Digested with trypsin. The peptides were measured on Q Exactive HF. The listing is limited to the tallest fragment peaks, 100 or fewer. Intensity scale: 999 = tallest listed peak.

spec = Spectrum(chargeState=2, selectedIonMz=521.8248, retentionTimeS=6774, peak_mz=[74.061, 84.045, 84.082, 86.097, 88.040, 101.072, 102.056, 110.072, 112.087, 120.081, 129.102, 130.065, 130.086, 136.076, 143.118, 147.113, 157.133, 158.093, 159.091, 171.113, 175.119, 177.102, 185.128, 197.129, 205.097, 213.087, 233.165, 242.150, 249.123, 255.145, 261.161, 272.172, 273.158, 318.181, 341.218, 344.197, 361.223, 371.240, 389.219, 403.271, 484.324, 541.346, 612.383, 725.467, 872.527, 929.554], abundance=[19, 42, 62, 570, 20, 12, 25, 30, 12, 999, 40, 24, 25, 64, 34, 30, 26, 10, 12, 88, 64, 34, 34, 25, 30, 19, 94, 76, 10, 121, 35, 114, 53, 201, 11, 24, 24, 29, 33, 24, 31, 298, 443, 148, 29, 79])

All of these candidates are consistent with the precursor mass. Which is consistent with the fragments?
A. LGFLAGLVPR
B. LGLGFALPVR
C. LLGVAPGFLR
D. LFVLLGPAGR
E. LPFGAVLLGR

Candidate A: LGFLAGLVPR. Totals of matched b and y ions: 11 for A, 7 for B, 2 for C, 3 for D and 2 for E.

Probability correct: 99%
What each peak is: 120.081 -> imm F; 86.097 -> imm L/I; 612.383 -> y6; 541.346 -> y5; 318.181 -> b3; 725.467 -> y7; 255.145 -> y2-NH3; 272.172 -> y2; 233.165 -> int FL-CO; 171.113 -> b2; 929.554 -> y9; 242.150 -> int LAG; 175.119 -> y1; 261.161 -> int FL; 143.118 -> a2; 185.128 -> int LA; 177.102 -> int GF-CO; 389.219 -> int GFLA; 484.324 -> y4; 205.097 -> int GF; 371.240 -> y3; 872.527 -> y8; 157.133 -> int LA-CO; 197.129 -> int VP; 112.087 -> imm R-NH3; 341.218 -> int AGLV; 158.093 -> y1-NH3